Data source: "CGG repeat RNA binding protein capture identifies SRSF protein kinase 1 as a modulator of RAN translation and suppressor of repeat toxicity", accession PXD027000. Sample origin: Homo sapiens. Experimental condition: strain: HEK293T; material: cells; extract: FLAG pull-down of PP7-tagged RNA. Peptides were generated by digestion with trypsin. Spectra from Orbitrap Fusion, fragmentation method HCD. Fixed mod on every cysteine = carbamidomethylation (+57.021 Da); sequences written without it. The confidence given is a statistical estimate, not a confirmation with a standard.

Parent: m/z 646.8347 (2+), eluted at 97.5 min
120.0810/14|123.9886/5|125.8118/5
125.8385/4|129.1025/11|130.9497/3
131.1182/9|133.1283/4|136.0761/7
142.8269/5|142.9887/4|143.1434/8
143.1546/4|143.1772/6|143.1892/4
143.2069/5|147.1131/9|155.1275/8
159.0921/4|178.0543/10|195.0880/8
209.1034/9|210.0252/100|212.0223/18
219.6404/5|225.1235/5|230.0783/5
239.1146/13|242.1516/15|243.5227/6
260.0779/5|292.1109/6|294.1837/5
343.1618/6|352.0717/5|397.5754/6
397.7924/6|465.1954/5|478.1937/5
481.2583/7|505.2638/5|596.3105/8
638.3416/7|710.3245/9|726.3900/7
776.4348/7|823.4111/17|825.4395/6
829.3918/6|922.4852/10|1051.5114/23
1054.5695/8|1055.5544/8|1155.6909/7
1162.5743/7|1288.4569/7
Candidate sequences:
#1 LQEVLNDYYK(+8.01) - 0.99
Mods: a heavy SILAC label on K10 | Monoisotopic mass: 1291.6540 Da | Mass error: +0.7 ppm | Backbone bonds with an ion: 6 of 9 | From protein: Protein LTV1 homolog (LTV1, Q96GA3) | Protein positions: 294-303 | Observed mass: 1291.655 Da
Marked peaks: 136.0761 is imm(Y); 155.1275 is y1; 225.1235 is b2-NH3; 242.1516 is b2; 481.2583 is y3; 710.3245 is y5; 823.4111 is y6; 922.4852 is y7; 1051.5114 is y8